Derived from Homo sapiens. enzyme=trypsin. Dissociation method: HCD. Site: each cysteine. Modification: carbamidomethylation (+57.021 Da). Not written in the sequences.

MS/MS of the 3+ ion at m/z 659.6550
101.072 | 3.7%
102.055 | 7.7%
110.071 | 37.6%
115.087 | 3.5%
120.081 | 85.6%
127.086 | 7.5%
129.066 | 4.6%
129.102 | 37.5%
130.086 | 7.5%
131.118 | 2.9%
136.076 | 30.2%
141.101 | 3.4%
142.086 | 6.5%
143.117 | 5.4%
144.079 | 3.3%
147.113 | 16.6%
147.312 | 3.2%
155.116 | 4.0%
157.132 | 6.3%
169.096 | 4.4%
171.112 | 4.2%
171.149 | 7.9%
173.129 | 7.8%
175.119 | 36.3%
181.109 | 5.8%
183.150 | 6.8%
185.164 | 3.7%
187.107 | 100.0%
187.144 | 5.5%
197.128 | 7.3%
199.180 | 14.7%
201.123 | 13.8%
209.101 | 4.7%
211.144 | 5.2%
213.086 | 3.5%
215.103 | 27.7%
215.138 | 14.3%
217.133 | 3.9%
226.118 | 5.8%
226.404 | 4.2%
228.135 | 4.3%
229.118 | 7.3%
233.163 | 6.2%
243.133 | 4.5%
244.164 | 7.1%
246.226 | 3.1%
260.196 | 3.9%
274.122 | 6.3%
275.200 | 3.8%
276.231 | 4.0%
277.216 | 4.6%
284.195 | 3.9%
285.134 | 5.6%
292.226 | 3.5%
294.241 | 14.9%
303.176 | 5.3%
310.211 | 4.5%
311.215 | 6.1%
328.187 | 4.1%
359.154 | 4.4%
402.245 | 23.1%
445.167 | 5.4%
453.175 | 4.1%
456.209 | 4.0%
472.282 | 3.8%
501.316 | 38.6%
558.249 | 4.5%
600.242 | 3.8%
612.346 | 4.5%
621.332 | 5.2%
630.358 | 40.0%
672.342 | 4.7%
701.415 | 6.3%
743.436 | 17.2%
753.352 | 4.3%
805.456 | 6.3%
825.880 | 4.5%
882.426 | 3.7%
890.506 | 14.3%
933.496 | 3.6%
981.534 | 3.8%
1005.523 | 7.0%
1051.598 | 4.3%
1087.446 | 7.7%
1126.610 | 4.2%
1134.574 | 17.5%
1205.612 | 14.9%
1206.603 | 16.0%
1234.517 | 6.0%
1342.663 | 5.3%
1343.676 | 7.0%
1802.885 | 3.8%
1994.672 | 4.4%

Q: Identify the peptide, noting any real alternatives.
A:
1. DVICFHAEDFLEVVQR (prob. 0.99)

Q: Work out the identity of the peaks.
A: 101.072 Imm-Q, 102.055 Imm-E, 110.071 Imm-H, 120.081 Imm-F, 175.119 y1+, 181.109 int HA-CO, 187.107 a2+, 201.123 int EV-CO, 209.101 int HA, 215.103 b2+, 215.138 int LE-CO, 228.135 int VQ, 229.118 int EV, 243.133 int LE, 274.122 int IC, 285.134 int FH, 303.176 y2+, 328.187 b3+, 402.245 y3+, 445.167 int CFH, 453.175 int HAED, 501.316 y4+, 558.249 int ICFH, 612.346 y5-H2O+, 630.358 y5+, 743.436 y6+, 890.506 y7+, 1005.523 y8+, 1087.446 b9+, 1134.574 y9+, 1205.612 y10+, 1234.517 b10+, 1342.663 y11+, 1343.676 y11+ isotope

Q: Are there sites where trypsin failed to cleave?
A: No missed sites.